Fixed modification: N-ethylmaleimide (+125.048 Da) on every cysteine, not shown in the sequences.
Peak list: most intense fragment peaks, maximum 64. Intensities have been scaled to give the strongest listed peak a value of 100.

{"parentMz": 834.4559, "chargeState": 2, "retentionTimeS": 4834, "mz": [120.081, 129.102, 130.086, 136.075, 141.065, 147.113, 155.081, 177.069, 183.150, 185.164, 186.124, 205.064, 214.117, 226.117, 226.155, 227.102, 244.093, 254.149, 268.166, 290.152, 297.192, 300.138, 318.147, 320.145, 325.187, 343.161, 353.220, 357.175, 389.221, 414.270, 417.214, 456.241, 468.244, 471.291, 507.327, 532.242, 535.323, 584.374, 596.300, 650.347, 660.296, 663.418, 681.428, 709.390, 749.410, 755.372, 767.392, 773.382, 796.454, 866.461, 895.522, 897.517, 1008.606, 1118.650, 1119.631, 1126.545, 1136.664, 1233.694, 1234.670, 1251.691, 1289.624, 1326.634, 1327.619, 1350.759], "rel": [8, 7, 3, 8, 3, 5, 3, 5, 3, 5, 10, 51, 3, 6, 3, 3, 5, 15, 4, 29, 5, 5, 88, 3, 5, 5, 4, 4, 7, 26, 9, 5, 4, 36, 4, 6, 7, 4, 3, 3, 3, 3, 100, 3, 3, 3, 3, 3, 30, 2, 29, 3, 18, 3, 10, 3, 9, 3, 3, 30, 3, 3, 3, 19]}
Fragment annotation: y1 at 147.113; y4 at 414.270; y5 at 471.291; y6 at 584.374; y7 at 681.428; y8 at 796.454; y9 at 895.522; y10 at 1008.606; y11 at 1136.664; y12 at 1251.691; y13 at 1350.759; b2 at 205.064; b3 at 318.147; b4 at 417.214; b5 at 532.242; b6 at 660.296; b7 at 773.382; y1-H2O at 129.102; y1-NH3 at 130.086; y11-H2O at 1118.650; y11-NH3 at 1119.631; y12-NH3 at 1234.670; b2-CH4SO at 141.065; b3-CH4SO at 254.149; b3-H2O at 300.138; b4-CH4SO at 353.220; b5-CH4SO at 468.244; b6-CH4SO at 596.300; b7-CH4SO at 709.390; b7-H2O at 755.372; a2 at 177.069; a3 at 290.152; a4 at 389.221; internal-GP at 155.081; internal-DQ at 244.093; internal-PLG at 268.166; internal-LGPG at 325.187; internal-VDQ at 343.161; internal-DQL at 357.175; internal-LVDQ at 456.241; internal-PLGPGI at 535.323
Sequences that fit:
#1 M[Oxidation]GLVDQLVDPLGPGIK (confidence 99%)
Elemental formula: C74H126N18O23S | Calculated monoisotopic mass: 1666.8964 Da | Error: +0.5 ppm | Matched intensity: 87% | Cleavages seen: 12 of 15 | Protein's organism: Rattus norvegicus | Observed mass: 1666.897 Da

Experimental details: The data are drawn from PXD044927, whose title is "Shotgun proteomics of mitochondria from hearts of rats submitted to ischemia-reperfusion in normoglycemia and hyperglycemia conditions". Sample origin: Rattus norvegicus. The sample: material: cardiac mitochondria; treatment: ex vivo ischemia-reperfusion; medium: hyperglycemic Krebs-Henseleit buffer. Digested with trypsin. The instrument was Q Exactive HF.